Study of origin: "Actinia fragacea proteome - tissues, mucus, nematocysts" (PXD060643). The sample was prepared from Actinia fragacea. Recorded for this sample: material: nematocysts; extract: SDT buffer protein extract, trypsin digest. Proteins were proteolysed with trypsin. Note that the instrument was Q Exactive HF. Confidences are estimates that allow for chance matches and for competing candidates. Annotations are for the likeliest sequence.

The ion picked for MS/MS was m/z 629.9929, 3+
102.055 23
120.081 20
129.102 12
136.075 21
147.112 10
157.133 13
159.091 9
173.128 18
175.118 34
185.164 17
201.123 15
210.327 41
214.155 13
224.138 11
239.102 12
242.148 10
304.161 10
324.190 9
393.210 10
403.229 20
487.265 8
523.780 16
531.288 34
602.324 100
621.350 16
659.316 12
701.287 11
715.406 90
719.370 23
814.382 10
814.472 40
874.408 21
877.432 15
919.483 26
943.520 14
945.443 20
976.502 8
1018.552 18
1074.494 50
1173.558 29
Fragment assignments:
y1: 175.118
y2: 304.161
y3: 403.229
y4: 531.288
y5: 602.324
y6: 715.406
y7: 814.472
y8: 943.520
b6: 659.316
b8: 874.408
b9: 945.443
b10: 1074.494
b11: 1173.558
imm. E: 102.055
imm. Y: 136.075
Hits:
#1 IPYPGMTNAEVLAQVER (secure, 99%)
Modified residues: none
Molecular formula: C83H134N22O26S
Theoretical neutral mass: 1886.9560 Da
Precursor mass error: +0.4 ppm
Source protein: Tyrosine-protein kinase (LOC116293579, A0A6P8HPA2)
Residues: 456-472
Order not shown by the fragments: I1-M6, T7-N8